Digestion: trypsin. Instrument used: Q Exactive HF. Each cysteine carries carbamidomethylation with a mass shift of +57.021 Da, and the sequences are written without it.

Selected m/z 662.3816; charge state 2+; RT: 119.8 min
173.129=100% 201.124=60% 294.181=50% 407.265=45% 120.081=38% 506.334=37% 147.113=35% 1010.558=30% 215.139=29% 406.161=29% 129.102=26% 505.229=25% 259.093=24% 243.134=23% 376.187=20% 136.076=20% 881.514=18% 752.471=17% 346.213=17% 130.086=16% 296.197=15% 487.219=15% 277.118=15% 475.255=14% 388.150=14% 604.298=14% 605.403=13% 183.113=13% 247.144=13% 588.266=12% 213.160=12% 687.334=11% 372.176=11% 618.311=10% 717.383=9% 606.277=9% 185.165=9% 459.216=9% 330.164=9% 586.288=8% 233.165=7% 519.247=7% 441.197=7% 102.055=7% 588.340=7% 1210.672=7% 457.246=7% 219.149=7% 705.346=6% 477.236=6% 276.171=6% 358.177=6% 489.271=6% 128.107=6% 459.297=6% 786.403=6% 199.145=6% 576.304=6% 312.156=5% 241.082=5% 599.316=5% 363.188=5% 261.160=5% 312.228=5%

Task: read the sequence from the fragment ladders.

Charge 2+ and m/z 662.3816 put the neutral mass of the precursor at 1322.749 Da.

y ladder, read from the C-terminal end, beginning with water plus a proton (19.018):
y1 147.113: +128.095 = K
y2 294.181: +147.068 = F
y3 407.265: +113.084 = L/I
y4 506.334: +99.069 = V
y5 605.403: +99.069 = V
y6 752.471: +147.068 = F
y7 881.514: +129.043 = E
y8 1010.558: +129.044 = E
y10 1210.672: +200.114 = possibly L/I + S, or T + V (order not shown)
Last y ion to MH+: 113.08 = L/I

Result: L<gap 200.114>EEFVVLFK, incomplete where a mass is shown. Read L as L or I.

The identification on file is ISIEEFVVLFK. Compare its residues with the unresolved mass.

200.114 = SI (calculated 200.116)
The peptide's calculated mass is 1322.749 Da.

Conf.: 0.99
Interpreted peaks:
102.055 Imm-E
120.081 Imm-F
129.102 y(1)-H2O
130.086 y(1)-NH3
147.113 y(1)
173.129 a(2)
183.113 b(2)-H2O
185.165 int(VL-CO)
199.145 int(VV)
201.124 b(2)
213.160 int(VL)
215.139 int(IE-CO)
219.149 int(FV-CO)
233.165 int(LF-CO)
241.082 int(EE-H2O)
243.134 int(IE)
247.144 int(FV)
259.093 int(EE)
261.160 int(LF)
276.171 y(2)-H2O
277.118 int(EF)
294.181 y(2)
296.197 b(3)-H2O
312.156 int(SIE-H2O)
312.228 int(VVL)
330.164 int(SIE)
346.213 int(FVV)
358.177 int(EFV-H2O)
372.176 int(IEE)
376.187 int(EFV)
388.150 int(EEF-H2O)
406.161 int(EEF)
407.265 y(3)
459.297 int(FVVL)
475.255 int(EFVV)
505.229 int(EEFV)
506.334 y(4)
519.247 int(IEEF)
605.403 y(5)
752.471 y(6)
881.514 y(7)
1010.558 y(8)
1210.672 y(10)